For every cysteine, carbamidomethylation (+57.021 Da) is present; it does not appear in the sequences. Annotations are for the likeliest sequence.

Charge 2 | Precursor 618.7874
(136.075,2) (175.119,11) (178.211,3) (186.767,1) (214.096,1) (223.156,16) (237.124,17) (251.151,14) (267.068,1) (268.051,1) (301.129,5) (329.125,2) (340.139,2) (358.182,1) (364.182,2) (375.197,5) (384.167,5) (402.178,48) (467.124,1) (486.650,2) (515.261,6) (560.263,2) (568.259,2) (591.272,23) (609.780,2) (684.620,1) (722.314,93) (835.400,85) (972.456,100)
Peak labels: y8 at 972.456 | y6 at 722.314 | y7 at 835.400 | b3 at 402.178 | y5 at 591.272 | a2 at 237.124 | HI-CO internal at 223.156 | HI internal at 251.151 | y1 at 175.119 | b4 at 515.261 | y3 at 375.197 | b3-H2O at 384.167 | YH internal at 301.129 | y9^2 at 568.259 | parent-H2O^2 at 609.780 | Y immonium at 136.075
Candidate peptides: {"TYHIMSEAER": "almost certain"}
Formula: C52H81N15O18S | Calculated monoisotopic mass: 1235.5605 Da | Precursor error: -0.2 ppm | Matched intensity: 95% | Bond coverage: 7 of 9 | Precursor neutral mass: 1235.560 Da

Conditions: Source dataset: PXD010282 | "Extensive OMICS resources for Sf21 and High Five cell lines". The study covers Spodoptera frugiperda and Trichoplusia ni. Experimental condition: strain: High Five; material: cells; extract: tryptic peptides, high pH reversed-phase prefractionated; method: MaxQuant Andromeda peak list, HCD FTMS. Cleaved with trypsin. Charge deconvolution was applied to those fragments whose charge was readable.